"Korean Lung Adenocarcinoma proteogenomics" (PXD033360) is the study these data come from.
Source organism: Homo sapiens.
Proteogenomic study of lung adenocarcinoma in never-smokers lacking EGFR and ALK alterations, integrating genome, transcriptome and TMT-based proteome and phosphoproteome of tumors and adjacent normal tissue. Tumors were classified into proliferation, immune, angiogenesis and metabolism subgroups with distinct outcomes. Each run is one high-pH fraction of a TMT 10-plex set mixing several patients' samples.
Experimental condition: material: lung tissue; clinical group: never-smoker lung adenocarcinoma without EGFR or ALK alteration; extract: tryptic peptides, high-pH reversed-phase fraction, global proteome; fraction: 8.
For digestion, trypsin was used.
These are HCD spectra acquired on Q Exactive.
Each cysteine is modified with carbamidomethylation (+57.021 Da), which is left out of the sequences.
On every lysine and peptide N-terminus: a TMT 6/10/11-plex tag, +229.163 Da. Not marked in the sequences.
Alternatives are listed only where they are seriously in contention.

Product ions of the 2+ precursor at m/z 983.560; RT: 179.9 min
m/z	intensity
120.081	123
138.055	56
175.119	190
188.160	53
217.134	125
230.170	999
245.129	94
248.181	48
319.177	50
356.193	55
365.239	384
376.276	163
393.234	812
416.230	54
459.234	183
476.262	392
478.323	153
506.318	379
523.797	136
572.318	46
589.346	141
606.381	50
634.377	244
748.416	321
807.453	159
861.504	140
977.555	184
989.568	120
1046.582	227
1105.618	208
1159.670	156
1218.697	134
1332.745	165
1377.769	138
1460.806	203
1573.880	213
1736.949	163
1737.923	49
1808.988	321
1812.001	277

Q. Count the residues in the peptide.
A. It has 15 residues.

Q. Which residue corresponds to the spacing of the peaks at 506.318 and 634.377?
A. The gap equals 128.059 and corresponds to glutamine (Q), which has a residue mass of 128.059.

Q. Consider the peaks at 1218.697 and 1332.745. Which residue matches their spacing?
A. Gap 114.048: asparagine (N), residue mass 114.043.

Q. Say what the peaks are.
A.
120.081	imm F
175.119	y1
217.134	int(PF-CO)
230.170	intact tag
245.129	int(PF)
356.193	int(IQN)
365.239	a1
393.234	b1
459.234	y4-NH3
476.262	y4
478.323	a2
506.318	b2
572.318	y5-NH3
589.346	y5
606.381	a3
634.377	b3
748.416	b4
807.453	y7
861.504	b5
977.555	y9
989.568	b6
1046.582	b7
1105.618	y10
1159.670	b8
1218.697	y11
1332.745	y12
1377.769	b10
1460.806	y13
1573.880	y14

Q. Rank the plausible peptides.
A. YIQNLQGLFALPFGR [high]